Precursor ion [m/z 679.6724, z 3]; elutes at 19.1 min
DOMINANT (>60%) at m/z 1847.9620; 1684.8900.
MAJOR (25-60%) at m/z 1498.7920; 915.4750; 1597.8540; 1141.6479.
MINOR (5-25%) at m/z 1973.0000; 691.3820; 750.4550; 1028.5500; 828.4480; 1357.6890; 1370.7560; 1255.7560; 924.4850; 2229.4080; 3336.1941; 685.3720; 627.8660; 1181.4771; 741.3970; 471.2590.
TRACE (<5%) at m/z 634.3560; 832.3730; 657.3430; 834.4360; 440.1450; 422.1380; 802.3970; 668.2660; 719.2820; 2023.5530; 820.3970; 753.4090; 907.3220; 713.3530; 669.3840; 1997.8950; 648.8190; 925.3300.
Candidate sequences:
- [+42.0106]-M[+15.9949]YSVEDLLISHGYKPAR (prob. 0.99)
Modifications: acetylation on the N-terminus and oxidation on M1
Elemental formula: C91H141N23O28S
Mass error: -4.1 ppm
Share of listed intensity explained: 75%
Cleavages seen: 12 of 16
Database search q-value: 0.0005
Observed mass: 2035.995 Da
Stretches of unproven order: Y13-R17
Peak identities:
y5+: 634.36
y6+: 691.38
y7+: 828.45
y8+: 915.48
y9+: 1028.55
y10+: 1141.65
y11++: 627.87
y12++: 685.37
y13+: 1498.79
y14+: 1597.85
y15+: 1684.89
y16+: 1847.96
y16++: 924.49
b3+: 440.15
b5+: 668.27
y13-NH3++: 741.40
y15-NH3++: 834.44
b3-H2O+: 422.14
b6-CH4SO+: 719.28
b7-CH4SO+: 832.37

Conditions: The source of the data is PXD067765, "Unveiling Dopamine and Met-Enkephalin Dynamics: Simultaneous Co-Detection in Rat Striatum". The sample under study is from Rattus norvegicus. The sample: material: striatal slice releasate; extract: C18 microbead capture. The workflow contained no protease digestion step. For these measurements the instrument was timsTOF Pro 2.